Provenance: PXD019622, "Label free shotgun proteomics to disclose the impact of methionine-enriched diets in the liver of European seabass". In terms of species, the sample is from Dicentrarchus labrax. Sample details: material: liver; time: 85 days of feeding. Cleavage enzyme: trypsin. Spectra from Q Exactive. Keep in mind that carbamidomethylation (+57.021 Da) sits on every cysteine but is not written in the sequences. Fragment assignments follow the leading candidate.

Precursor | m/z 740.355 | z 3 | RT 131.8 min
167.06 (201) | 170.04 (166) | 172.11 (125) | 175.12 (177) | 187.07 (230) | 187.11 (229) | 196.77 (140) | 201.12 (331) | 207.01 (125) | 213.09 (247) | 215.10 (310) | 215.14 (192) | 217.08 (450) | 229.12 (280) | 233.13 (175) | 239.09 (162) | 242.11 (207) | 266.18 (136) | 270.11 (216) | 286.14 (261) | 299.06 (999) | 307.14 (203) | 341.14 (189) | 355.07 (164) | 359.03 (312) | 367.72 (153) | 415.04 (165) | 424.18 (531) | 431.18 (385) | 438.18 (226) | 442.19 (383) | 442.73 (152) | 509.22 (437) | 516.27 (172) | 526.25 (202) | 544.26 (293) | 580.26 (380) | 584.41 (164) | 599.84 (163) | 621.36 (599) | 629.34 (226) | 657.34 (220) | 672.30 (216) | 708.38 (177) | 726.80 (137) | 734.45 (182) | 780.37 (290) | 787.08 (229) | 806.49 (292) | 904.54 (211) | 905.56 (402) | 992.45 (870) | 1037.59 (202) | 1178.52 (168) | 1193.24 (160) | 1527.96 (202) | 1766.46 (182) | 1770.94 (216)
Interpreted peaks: {"217.08": "b(2)", "286.14": "internal-VAD", "307.14": "y(2)", "431.18": "b(4)", "438.18": "y(3)", "509.22": "y(4)", "516.27": "a(5)", "526.25": "b(5)-H2O", "544.26": "b(5)", "580.26": "y(5)", "657.34": "b(6)", "780.37": "y(7)", "992.45": "y(9)", "1178.52": "y(11)"}
Possible peptides:
1) SEVDIIVADVGEPDSLAAMCK [almost certain, 99%]
Modified residues: only the fixed ones | Molecular formula: C93H155N23O35S2 | Share of listed intensity explained: 30% | Cleavages seen: 11 of 20 | Protein's organism: Dicentrarchus labrax | Measured neutral mass: 2218.043 Da | Stretches of unproven order: S1-E2, V3-D4, V7-V10, G11-E12, P13-D14, S15-L16, C20-K21